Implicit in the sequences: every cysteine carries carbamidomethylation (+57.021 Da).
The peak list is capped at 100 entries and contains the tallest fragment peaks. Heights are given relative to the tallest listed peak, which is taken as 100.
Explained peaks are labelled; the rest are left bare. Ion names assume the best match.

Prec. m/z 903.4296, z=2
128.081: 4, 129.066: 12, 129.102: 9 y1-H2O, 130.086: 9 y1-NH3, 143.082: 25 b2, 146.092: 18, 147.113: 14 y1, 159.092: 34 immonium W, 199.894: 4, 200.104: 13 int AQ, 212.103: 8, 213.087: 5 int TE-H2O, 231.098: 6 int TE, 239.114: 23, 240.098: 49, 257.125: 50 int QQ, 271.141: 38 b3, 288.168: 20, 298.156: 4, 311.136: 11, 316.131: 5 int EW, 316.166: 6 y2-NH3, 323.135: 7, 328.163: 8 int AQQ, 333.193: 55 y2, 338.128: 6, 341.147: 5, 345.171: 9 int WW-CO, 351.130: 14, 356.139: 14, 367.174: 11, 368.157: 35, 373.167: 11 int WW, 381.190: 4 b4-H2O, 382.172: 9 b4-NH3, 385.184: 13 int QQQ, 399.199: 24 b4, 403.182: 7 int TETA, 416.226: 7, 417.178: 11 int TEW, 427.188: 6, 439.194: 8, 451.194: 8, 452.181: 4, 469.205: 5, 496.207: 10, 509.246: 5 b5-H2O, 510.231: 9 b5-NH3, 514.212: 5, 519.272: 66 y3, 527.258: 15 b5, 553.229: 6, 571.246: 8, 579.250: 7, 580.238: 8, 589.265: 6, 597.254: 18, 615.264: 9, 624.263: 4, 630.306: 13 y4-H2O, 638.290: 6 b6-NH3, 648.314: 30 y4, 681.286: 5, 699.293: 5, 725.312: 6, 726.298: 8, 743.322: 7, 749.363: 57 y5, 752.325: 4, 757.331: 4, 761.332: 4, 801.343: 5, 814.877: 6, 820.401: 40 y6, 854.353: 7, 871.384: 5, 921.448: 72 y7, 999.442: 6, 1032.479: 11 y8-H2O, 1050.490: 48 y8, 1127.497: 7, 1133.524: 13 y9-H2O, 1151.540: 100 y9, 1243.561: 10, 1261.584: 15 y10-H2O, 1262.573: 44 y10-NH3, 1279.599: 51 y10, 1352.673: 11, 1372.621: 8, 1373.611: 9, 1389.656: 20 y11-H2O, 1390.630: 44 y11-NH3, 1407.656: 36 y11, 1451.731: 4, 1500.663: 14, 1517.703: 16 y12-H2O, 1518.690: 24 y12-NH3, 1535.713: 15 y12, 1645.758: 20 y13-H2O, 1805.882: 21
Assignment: AAQQQQTETATEWWK
Est. probability: 99%
Modified residues: none | Chemical formula: C79H116N22O27 | Bonds covered: 13 of 14 | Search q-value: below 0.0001 | Protein match: Protein-export membrane protein SecG (secG, A0A0B7GQC7) | Position in protein: 86-100 | Precursor neutral mass: 1804.845 Da | Order taken from the database: none
Probable co-eluting peptide: MSHVSTGGGASLEFLEGK/2 at m/z 903.94, with b3 356.139, b8 757.331, y14 1352.673, y15 1451.731

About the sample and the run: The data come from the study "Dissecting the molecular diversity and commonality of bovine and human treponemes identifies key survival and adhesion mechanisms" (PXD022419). Experimental condition: organism: Treponema phagedenis; material: cell pellet. Proteolysis: trypsin. Data were collected on Q Exactive.